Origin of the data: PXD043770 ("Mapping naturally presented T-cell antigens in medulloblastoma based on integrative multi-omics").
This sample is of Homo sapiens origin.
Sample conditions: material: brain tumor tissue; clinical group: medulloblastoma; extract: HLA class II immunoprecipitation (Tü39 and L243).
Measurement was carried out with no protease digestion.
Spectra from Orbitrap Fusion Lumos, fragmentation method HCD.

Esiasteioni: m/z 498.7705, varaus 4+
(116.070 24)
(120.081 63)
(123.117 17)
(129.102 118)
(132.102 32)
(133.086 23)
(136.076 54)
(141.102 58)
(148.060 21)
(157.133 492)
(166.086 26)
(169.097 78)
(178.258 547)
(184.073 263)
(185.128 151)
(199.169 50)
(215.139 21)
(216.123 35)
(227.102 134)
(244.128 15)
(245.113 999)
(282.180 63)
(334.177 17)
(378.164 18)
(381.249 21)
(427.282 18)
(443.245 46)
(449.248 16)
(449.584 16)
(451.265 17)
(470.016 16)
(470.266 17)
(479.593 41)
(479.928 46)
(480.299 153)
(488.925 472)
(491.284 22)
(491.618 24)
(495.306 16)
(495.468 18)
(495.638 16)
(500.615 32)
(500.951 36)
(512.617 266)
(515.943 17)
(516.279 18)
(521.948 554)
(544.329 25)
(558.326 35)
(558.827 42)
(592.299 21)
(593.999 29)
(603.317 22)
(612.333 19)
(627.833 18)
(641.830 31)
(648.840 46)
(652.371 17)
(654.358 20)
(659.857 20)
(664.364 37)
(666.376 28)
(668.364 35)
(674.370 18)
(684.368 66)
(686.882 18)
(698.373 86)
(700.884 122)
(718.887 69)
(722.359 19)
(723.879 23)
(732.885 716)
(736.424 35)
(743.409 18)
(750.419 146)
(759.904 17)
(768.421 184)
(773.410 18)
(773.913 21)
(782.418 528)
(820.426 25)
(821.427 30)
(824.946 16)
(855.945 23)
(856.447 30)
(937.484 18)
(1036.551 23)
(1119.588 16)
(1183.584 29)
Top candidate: ALPALVM[+15.9949]SKGHRIEEVPE - fairly high, 90%
Mods: oxidation on M7
Formula: C87H146N24O27S
Error: +1.0 ppm
Bonds covered: 6 of 17
From protein: Large ribosomal subunit protein uL4 (RPL4, P36578)
Protein positions: 132-149
Taxon: Homo sapiens
Measured neutral mass: 1991.053 Da
Labelled peaks:
y2 245.113
a2 157.133
b2 185.128
y2-H2O 227.102
b3 282.180
y15^2+ isotope 856.447
y14^2+ 820.426
y15^2+ 855.945
y16^3+ 603.317
int. PALV 381.249
y1 148.060
b15^2+ 824.946